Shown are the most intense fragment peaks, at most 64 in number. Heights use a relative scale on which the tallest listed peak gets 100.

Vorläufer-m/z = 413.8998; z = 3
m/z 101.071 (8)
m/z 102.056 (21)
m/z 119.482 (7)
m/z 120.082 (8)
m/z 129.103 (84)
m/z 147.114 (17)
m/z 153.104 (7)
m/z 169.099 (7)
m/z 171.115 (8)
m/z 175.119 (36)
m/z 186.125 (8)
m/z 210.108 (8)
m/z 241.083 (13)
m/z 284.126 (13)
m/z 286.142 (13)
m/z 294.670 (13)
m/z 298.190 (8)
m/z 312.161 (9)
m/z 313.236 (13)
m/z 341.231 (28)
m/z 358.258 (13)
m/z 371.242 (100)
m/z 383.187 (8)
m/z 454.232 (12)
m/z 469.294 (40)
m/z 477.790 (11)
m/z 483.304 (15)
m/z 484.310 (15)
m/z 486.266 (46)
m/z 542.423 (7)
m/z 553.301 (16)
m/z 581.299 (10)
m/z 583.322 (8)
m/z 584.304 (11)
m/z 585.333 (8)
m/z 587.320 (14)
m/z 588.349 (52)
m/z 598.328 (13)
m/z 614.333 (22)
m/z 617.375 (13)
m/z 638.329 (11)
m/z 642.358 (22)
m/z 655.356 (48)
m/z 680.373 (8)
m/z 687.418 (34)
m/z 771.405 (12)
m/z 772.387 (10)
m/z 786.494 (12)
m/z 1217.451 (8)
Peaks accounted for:
175.119,y1 +R
371.242,y3 +PV
186.125,y3^2+
486.266,y4 +D
585.333,y5 +V
642.358,y6 +G
771.405,y7 +E
341.231,b3 +RAI
469.294,b4 +Q
598.328,b5 +E
655.356,b6 +G
581.299,b5-NH3
638.329,b6-NH3
313.236,a3
286.142,int(EGV)
101.071,immonium Q
102.056,immonium E
Best hit: RAIQEGVDPVR (confident, 99%)
Calculated monoisotopic mass: 1238.6731 Da; Intensity explained: 47%; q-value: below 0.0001; Protein: Adenine deaminase (ade, A0A1M6IH43); Protein positions: 307-317; Observed mass: 1238.678 Da

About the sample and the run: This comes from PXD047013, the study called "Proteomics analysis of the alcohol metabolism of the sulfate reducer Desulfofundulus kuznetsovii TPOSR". This sample is of Desulfofundulus sp. TPOSR origin. Conditions of this sample: strain: TPOSR (DSM 110707); genome: GCF_011393055.1; material: cells; treatment: lactate (20 mM) as electron donor; time: mid-exponential phase. Proteolysis: trypsin. Precursors were fragmented using HCD; instrument: Orbitrap Exploris 480.